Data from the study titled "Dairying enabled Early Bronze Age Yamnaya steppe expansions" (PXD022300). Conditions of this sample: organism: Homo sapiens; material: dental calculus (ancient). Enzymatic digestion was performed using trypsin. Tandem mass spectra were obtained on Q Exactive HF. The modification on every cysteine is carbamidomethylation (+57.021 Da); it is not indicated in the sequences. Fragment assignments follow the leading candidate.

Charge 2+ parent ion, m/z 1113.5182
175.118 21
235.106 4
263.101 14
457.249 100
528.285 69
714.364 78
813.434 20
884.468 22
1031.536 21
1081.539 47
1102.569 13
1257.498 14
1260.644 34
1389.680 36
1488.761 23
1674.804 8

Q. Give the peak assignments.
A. 175.118 y_1, 457.249 y_4, 528.285 y_5, 714.364 y_6, 813.434 y_7, 884.468 y_8, 1031.536 y_9, 1102.569 y_10, 1260.644 y_12, 1389.680 y_13, 1488.761 y_14, 1674.804 y_16

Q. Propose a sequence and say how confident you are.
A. YSGPM[Oxidation]GEVEGTAFAVWAPNAR (confident, 99%)

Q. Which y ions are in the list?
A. y1, y4, y5, y6, y7, y8, y9, y10, y12, y13, y14 and y16.

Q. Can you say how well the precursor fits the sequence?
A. Calculation gives m/z 1113.5179, hence an error of +0.3 ppm.

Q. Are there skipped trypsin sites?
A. Zero missed sites.